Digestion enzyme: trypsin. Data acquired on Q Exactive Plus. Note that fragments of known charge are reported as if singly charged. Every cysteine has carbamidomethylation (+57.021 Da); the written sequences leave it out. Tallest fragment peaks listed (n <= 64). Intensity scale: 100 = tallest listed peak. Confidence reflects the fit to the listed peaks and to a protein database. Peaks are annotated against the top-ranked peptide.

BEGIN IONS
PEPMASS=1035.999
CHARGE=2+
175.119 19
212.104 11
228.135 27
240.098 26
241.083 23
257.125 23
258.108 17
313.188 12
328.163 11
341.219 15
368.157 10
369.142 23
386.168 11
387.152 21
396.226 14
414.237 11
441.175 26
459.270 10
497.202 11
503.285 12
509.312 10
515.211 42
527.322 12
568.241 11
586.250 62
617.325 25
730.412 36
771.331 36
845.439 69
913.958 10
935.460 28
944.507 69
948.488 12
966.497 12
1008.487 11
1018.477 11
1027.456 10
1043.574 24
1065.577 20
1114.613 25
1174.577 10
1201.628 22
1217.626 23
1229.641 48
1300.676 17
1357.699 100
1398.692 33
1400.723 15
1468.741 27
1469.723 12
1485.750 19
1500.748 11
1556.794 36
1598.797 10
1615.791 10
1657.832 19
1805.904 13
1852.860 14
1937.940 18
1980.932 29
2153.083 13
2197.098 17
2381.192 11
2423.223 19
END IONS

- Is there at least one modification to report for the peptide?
  Yes, record acetylation on the N-terminus.

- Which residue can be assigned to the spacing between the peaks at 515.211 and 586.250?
  The match is alanine (A): gap 71.039, residue mass 71.037.

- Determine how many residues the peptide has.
  The peptide is 19 residues long.

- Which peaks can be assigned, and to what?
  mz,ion
503.285,y4
617.325,y5 +N
730.412,y6 +L
845.439,y7 +D
944.507,y8 +V
1043.574,y9 +V
1114.613,y10 +A
1229.641,y11 +D
1300.676,y12 +A
1357.699,y13 +G
1485.750,y14 +Q
1556.794,y15 +A
387.152,b3 +[Acetyl]-SEQ
515.211,b4 +Q
586.250,b5 +A
771.331,b7 +QG
1468.741,y14-NH3
241.083,b2-H2O
369.142,b3-H2O
497.202,b4-H2O
568.241,b5-H2O
228.135,internal LN
240.098,internal EQ-H2O
257.125,internal QQ
258.108,internal EQ
328.163,internal QQA
368.157,internal EQQ-H2O
386.168,internal EQQ

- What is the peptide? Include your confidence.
  [Acetyl]-SEQQAQGADAVVDLNNELK
Posterior probability: 95%

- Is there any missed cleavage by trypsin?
  No, none.

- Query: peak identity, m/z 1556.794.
  The peak at m/z 1556.794 belongs to y15, i.e. the last 15 residues (AQGADAVVDLNNELK), charge 1+.

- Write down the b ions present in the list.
  b3, b4, b5 and b7.